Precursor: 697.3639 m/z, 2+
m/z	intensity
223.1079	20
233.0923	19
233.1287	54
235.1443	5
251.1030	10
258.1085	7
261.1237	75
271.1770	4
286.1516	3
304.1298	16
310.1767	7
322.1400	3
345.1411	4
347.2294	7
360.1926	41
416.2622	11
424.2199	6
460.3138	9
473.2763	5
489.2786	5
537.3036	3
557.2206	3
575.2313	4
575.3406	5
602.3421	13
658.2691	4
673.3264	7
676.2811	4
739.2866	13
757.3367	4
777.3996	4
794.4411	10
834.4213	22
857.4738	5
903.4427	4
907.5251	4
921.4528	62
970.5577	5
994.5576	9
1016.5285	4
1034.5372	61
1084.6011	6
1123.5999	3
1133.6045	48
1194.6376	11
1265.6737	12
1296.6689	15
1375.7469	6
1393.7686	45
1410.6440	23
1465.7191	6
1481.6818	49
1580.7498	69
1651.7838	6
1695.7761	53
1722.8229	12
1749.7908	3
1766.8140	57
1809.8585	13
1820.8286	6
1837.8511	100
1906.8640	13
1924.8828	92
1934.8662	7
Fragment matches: 347.2294: y3 +TVK, 460.3138: y4 +L, 575.3406: y5 +D, 777.3996: y7 +SD, 834.4213: y8 +G, 921.4528: y9 +S, 1034.5372: y10 +L, 1133.6045: y11 +V, 1296.6689: y12 +Y, 261.1237: b2 +PY, 360.1926: b3 +V, 473.2763: b4 +L, 903.4427: y9-H2O, 1016.5285: y10-H2O, 233.1287: a2
Top candidate: PYVLSGSDDLTVK, probability 99%
Molecular formula: C62H100N14O22
Matched intensity: 34%
Bond coverage: 9 of 12
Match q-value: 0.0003
Protein: Coatomer subunit beta' (SEC27, P41811)
Location: 110-122
Protein's organism: Saccharomyces cerevisiae
Residues the ladder does not order: S7-D8, T11-K13

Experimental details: In terms of species, the sample is from Saccharomyces cerevisiae. Sample conditions: material: affinity pull-down eluate. The digestion used trypsin. Measured on Orbitrap Fusion Lumos. Fragments with a clear isotope pattern were recalculated as singly charged ions.